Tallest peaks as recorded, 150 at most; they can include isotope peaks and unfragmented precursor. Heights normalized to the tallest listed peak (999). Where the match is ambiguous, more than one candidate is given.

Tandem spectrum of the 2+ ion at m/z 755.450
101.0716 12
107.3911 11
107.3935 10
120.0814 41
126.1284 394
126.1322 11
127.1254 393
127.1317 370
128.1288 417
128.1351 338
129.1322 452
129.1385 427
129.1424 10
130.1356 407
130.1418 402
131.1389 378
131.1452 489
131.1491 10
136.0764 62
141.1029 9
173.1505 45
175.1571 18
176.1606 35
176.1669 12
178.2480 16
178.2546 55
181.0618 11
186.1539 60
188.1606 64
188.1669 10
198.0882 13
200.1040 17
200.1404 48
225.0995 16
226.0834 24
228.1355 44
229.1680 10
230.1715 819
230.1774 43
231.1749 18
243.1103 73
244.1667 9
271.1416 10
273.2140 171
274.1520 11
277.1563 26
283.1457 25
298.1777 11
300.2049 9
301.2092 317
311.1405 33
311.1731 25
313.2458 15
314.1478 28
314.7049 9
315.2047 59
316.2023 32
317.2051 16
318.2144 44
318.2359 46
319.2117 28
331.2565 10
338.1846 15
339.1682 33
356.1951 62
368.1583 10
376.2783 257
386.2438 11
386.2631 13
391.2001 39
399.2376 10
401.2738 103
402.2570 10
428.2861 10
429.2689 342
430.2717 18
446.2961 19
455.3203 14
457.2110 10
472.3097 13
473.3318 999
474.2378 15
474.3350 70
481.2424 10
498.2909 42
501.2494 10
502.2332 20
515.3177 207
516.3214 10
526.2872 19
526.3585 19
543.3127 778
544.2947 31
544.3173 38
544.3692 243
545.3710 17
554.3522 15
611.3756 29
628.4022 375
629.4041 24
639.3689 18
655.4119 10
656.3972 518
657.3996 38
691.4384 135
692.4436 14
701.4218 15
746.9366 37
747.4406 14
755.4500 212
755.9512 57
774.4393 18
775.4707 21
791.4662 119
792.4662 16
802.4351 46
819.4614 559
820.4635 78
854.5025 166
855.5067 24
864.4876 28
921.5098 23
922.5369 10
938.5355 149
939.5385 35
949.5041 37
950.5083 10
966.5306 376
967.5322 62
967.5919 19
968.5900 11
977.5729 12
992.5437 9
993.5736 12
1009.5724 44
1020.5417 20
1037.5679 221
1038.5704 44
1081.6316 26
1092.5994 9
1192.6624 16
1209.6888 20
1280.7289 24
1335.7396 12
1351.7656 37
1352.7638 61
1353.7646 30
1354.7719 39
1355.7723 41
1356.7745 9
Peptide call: [TMT6plex]-AQNIYFAPK[TMT6plex]
Conf.: 0.99
Formula: C66[13C]8H114N14[15N]2O17; Monoisotopic mass: 1508.8757 Da; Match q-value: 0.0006; Taxon: Desulfitobacterium hafniense; Neutral mass: 1508.885 Da; Termini: one end was not made by the enzyme; Stretches of unproven order: none
Assignments:
mz,ion
376.28,y1
473.33,y2
544.37,y3
691.44,y4
854.50,y5
967.59,y6
1081.63,y7
1209.69,y8
301.21,b1
429.27,b2
543.31,b3
656.40,b4
819.46,b5
966.53,b6
1037.57,b7
455.32,y2-H2O
526.36,y3-H2O
1192.66,y8-NH3
526.29,b3-NH3
639.37,b4-NH3
802.44,b5-NH3
949.50,b6-NH3
1020.54,b7-NH3
273.21,a1
401.27,a2
515.32,a3
628.40,a4
791.47,a5
938.54,a6
1009.57,a7
746.94,precursor-NH3^2+
755.45,precursor^2+
200.14,int. NI-CO
228.14,int. NI
243.11,int. QN
277.16,int. IY
283.15,int. YF-CO
311.14,int. YF
356.20,int. QNI
391.20,int. NIY
101.07,imm Q
120.08,imm F
136.08,imm Y
230.17,tag ion
126.13,tag reporter
126.13,tag reporter
127.13,tag reporter
127.13,tag reporter
128.13,tag reporter
128.14,tag reporter
129.13,tag reporter
129.14,tag reporter
129.14,tag reporter
130.14,tag reporter
130.14,tag reporter
131.14,tag reporter
131.15,tag reporter
131.15,tag reporter
231.17,tag ion 13C
430.27,b2 13C
474.34,y2 13C
516.32,a3 13C
544.32,b3 13C
545.37,y3 13C
629.40,a4 13C
657.40,b4 13C
692.44,y4 13C
747.44,precursor-NH3^2+ 13C
755.95,precursor^2+ 13C
792.47,a5 13C
820.46,b5 13C
855.51,y5 13C
939.54,a6 13C
950.51,b6-NH3 13C
967.53,b6 13C
968.59,y6 13C
1038.57,b7 13C

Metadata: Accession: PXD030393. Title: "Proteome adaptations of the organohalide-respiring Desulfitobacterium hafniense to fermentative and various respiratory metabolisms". Sample: Desulfitobacterium hafniense DCB-2. Sample conditions: strain: DCB-2; material: cells; extract: OFF-Gel peptide fraction; fraction: 12. Digestion protease: trypsin. Run on Orbitrap Fusion Lumos, fragmented with HCD.